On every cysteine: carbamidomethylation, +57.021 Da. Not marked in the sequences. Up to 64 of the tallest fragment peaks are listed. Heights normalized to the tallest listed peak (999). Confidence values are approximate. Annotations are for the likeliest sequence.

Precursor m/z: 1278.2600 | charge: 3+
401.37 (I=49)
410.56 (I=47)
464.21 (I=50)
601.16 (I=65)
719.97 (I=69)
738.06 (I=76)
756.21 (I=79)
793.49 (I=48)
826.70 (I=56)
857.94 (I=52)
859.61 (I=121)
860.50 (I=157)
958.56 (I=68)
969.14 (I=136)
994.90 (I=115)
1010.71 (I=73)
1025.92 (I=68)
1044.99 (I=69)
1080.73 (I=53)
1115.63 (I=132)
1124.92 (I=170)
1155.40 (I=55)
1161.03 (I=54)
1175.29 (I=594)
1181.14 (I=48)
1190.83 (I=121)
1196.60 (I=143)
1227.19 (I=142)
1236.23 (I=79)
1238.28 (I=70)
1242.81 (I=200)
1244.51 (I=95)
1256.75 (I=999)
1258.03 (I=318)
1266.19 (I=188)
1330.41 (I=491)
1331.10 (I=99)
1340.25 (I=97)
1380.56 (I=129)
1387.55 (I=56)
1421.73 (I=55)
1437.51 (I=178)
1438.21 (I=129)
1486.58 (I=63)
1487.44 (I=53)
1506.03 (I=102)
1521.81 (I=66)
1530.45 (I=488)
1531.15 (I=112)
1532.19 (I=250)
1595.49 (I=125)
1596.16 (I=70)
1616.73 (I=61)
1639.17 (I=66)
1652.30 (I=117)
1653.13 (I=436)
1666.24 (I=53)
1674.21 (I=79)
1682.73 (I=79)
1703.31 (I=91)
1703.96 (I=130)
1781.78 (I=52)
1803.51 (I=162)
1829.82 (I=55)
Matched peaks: 401.37 -> y(3), 601.16 -> y(5), 793.49 -> y(14)++, 857.94 -> y(15)++, 994.90 -> y(17)++, 1044.99 -> y(18)++, 1175.29 -> y(20)++, 1256.75 -> y(21)++, 1330.41 -> y(22)++, 1380.56 -> y(23)++, 1530.45 -> y(26)++, 1595.49 -> y(27)++, 1653.13 -> y(28)++, 1703.31 -> y(29)++, 1803.51 -> y(31)++, 1616.73 -> b(28)++, 1666.24 -> b(29)++, 1829.82 -> b(32)++, 1521.81 -> y(26)-H2O++, 1115.63 -> b(19)-H2O++, 860.50 -> y(7) or b(8), 1124.92 -> y(19)++ or b(19)++, 1437.51 -> y(24)++ or b(25)++
Putative peptide: LNSLTDESVDVFYTCTLCQ(deam)SFAPSHVCVVTPER (probable, 90%)
Modifications: deamidation on Q19 | Molecular formula: C165H254N42O57S3 | Matched intensity: 54% | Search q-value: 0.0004 | Order not shown by the fragments: L1-N2, S3-L4, S8-D10, T14-C15, L17-C18, S20-V28, P31-E32

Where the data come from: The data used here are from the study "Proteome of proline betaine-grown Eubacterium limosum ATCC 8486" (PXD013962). Source species: Eubacterium limosum. Sample conditions: strain: ATCC 8486; material: cells; medium: defined medium with 50 mM proline betaine; treatment: growth substrate proline betaine. Digestion enzyme: trypsin. Instrument: Orbitrap Fusion. Fragment tolerance: 0.5 m/z.